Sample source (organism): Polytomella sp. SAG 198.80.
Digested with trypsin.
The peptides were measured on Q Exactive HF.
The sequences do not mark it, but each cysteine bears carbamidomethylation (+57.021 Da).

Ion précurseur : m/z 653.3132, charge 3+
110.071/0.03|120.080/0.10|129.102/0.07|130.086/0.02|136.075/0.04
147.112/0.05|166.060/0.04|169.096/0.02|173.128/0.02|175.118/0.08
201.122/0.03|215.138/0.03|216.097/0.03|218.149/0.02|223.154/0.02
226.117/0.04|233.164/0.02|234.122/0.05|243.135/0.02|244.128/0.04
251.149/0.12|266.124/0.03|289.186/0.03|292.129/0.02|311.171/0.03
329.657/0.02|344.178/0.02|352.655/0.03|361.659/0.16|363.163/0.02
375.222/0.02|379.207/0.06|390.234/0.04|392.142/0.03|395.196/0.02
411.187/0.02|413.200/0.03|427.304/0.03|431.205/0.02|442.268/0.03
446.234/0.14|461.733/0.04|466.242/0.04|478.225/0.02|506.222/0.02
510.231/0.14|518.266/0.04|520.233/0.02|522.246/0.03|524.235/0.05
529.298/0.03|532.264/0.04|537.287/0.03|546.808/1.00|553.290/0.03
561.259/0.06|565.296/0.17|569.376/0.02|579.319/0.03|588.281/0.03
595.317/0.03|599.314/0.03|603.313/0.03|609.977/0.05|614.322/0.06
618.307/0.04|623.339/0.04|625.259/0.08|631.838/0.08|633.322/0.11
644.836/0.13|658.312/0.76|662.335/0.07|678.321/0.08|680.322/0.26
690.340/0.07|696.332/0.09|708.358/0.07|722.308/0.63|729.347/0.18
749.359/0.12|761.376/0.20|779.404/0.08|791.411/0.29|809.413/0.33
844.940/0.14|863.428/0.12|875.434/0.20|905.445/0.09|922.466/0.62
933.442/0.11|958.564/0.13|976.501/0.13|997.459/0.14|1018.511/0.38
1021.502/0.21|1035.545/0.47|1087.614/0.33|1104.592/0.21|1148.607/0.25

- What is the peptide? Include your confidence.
  1. FKDEIGALSGFAPDSTM(+15.99)R - 99%

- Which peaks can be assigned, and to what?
  y1: 175.12
y4: 510.23
y5: 625.26
y6: 722.31
y6(2+): 361.66
b4: 520.23
b5: 633.32
b6: 690.34
b7: 761.38
b10: 1018.51
y4-CH4SO: 446.23
y5-CH4SO: 561.26
y6-CH4SO: 658.31
y6-CH4SO(2+): 329.66
y6-H2O(2+): 352.66
y7-CH4SO: 729.35
y9-CH4SO: 933.44
imm F: 120.08
Likely interfering peptide: IHQSITEILNKDFEAAK, charge 3, m/z 653.01; its peaks: y1 147.11, y2 218.15, b2 251.15, y3 289.19, b3 379.21, b4 466.24, y5 565.30, b5 579.32, y6 680.32, b7 809.41, y9 1035.55